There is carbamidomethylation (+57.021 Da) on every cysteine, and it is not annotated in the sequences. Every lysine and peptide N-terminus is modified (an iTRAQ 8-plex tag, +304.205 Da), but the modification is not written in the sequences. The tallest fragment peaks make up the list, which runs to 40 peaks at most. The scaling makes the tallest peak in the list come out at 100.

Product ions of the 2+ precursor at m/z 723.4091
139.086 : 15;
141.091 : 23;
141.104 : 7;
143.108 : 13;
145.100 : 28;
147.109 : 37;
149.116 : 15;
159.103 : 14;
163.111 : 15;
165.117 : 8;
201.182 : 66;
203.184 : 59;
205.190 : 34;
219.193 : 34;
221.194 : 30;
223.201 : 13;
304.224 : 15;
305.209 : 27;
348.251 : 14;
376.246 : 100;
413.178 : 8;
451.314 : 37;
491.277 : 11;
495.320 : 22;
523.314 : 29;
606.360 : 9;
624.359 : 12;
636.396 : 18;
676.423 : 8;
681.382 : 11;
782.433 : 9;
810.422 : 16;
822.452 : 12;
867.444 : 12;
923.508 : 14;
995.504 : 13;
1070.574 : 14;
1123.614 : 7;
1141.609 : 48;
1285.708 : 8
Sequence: AFTGEGQK
ID confidence: very high
Chemical formula: C50[13C]14H104N16[15N]2O19
Error: -6.8 ppm
Explained intensity: 41%
Backbone bonds with an ion: 7 of 7
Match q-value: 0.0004
Identified fragments:
y1: 451.314
y3: 636.396
y5: 822.452
y6: 923.508
y7: 1070.574
b1: 376.246
b2: 523.314
b3: 624.359
b4: 681.382
b5: 810.422
b6: 867.444
b7: 995.504
a1: 348.251
a2: 495.320
a5: 782.433
intact tag: 305.209

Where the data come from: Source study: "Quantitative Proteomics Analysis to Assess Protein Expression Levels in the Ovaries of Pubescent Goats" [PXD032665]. The biological material was derived from Capra hircus. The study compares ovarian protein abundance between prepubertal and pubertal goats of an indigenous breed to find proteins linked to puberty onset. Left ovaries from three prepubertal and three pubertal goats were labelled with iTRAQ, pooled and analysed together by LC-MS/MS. The sample: strain: Anhui white goat; material: ovary; itraq mix: prepubertal and pubertal ovaries. Protease used: trypsin. Recorded on Q Exactive HF.